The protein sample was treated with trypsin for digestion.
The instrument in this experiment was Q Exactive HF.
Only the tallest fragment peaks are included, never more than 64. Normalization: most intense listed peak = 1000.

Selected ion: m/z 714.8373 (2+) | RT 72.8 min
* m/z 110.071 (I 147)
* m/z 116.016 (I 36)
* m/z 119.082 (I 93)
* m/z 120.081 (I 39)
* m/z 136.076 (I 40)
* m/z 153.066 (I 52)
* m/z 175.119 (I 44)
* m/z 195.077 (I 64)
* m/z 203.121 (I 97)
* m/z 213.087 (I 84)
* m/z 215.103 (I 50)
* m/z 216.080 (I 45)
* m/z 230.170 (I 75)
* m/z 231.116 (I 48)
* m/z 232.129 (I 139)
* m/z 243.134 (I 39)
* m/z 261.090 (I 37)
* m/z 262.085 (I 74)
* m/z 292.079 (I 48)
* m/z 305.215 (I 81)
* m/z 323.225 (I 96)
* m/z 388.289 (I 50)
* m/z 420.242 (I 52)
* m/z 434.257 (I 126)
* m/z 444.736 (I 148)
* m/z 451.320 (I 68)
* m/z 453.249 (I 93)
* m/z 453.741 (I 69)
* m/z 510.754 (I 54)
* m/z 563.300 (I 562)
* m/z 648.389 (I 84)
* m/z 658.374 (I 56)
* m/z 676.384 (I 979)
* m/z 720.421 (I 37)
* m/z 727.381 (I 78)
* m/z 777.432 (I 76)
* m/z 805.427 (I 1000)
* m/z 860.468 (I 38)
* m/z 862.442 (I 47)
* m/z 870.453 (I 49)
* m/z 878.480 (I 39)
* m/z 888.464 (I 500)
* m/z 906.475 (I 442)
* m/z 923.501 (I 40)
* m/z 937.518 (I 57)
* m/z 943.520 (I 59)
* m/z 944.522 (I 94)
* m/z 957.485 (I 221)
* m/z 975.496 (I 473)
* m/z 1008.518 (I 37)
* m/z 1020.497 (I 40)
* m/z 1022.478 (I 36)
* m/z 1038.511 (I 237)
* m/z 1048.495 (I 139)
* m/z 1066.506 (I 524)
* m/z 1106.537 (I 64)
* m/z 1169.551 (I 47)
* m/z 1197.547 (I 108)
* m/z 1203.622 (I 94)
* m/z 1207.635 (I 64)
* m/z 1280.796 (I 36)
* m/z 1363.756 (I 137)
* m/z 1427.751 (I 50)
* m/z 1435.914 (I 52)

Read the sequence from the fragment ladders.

The neutral mass is 1427.660 Da for the 2+ precursor at m/z 714.8373.

The b series is read from the N-terminus and starts from a proton (1.007):
b1 434.257: +433.250 = E with the terminal +304.21
b2 563.300: +129.043 = E
b3 676.384: +113.084 = L/I
b4 805.427: +129.043 = E
b5 906.475: +101.048 = T
b6 1066.506: +160.031 = C(+57.02)
b7 1197.547: +131.041 = M
From the final b ion to the whole peptide (MH+ minus water): 213.11 = possibly G + R, or N + V

Putting the steps together: [+304.2071]-EELETC[+57.0215]M{213.11}. This is not a full sequence. Each L may be isoleucine.

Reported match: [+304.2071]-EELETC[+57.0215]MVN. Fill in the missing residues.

VN accounts for the 213.11 gap (calc. 213.111).
Total: 1427.660 Da calculated, 1427.660 Da from the precursor.

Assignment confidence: 99%
Fragment assignments: internal-MV-CO = 203.12, y2-NH3 = 215.10, internal-MV = 231.12, y2 = 232.13, internal-EL = 243.13, internal-TC[+57.0215] = 262.09, internal-C[+57.0215]M = 292.08, tag ion = 305.22, b1 = 434.26, b2 = 563.30, a3 = 648.39, b3-H2O = 658.37, b3 = 676.38, a4 = 777.43, b4 = 805.43, a5 = 878.48, b5-H2O = 888.46, b5 = 906.48, a6 = 1038.51, b6-H2O = 1048.50, b6 = 1066.51, a7 = 1169.55, b7 = 1197.55